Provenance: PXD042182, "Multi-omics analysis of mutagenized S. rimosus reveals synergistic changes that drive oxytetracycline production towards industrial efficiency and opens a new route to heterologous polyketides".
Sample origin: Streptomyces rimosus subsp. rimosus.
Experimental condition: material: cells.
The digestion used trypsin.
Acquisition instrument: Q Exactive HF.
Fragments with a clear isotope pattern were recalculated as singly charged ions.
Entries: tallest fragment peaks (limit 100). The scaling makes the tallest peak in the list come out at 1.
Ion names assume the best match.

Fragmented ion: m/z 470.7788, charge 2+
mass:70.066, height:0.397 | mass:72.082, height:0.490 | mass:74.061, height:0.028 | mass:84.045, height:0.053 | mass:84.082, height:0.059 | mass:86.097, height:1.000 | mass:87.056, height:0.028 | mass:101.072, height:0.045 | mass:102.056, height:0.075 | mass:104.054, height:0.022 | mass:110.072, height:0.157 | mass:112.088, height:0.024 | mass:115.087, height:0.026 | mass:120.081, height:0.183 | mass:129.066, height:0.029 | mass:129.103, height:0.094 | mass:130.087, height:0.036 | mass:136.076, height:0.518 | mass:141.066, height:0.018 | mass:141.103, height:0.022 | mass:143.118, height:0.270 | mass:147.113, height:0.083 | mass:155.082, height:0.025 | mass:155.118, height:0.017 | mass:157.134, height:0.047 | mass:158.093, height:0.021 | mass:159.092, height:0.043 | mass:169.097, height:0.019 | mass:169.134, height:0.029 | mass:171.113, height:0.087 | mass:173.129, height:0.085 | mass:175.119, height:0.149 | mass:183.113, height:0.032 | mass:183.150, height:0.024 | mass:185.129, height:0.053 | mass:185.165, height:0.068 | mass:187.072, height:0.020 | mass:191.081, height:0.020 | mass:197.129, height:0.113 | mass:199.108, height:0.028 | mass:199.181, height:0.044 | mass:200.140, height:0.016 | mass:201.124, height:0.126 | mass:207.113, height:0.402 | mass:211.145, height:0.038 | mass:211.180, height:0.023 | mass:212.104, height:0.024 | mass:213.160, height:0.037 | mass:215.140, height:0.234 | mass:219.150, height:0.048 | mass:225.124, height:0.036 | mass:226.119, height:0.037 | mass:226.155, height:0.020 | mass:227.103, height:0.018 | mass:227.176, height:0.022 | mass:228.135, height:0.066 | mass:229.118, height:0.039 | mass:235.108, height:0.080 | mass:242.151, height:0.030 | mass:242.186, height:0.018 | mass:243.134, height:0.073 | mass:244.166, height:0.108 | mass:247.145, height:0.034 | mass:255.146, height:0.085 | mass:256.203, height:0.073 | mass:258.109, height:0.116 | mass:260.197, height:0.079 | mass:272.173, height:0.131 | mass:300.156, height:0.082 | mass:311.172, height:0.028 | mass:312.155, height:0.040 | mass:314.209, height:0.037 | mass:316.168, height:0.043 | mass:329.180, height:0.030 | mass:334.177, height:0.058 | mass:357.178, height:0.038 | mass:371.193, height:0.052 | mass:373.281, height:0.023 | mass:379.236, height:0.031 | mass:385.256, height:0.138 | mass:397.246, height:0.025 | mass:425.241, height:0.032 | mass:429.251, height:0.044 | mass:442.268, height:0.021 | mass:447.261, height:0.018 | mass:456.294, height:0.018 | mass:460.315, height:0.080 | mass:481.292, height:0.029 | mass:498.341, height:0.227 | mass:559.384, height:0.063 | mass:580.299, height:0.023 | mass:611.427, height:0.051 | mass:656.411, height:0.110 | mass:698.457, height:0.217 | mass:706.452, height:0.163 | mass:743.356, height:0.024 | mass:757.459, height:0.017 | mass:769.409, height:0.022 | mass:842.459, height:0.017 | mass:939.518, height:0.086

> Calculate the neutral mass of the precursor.
By the relation M = (m/z − 1.00728) × 2, M is 939.543 Da.

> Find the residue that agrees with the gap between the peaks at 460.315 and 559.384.
A residue mass of 99.068, that of valine (V), matches the observed gap of 99.069.

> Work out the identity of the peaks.
y1 +K = 147.113; y2 +L = 260.197; y3 +L = 373.281; y4 +S = 460.315; y5 +V = 559.384; y6 +F = 706.452; b2 +AY = 235.108; y1-H2O = 129.103; y1-NH3 = 130.087; y2-H2O = 242.186; a2 = 207.113; internal SLL = 314.209; internal FVS-H2O = 316.168; internal FVS = 334.177; internal FVSL = 447.261; imm(V) = 72.082; imm(K-NH3) = 84.082; imm(L/I) = 86.097; imm(F) = 120.081; imm(Y) = 136.076

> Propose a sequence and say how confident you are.
1. AYFVSLLK [near certain, 99%]

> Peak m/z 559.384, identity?
m/z 559.384 corresponds to y5, i.e. the last 5 residues (VSLLK), charge 1+.

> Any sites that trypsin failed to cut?
No.

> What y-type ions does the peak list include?
y1, y2, y3, y4, y5 and y6.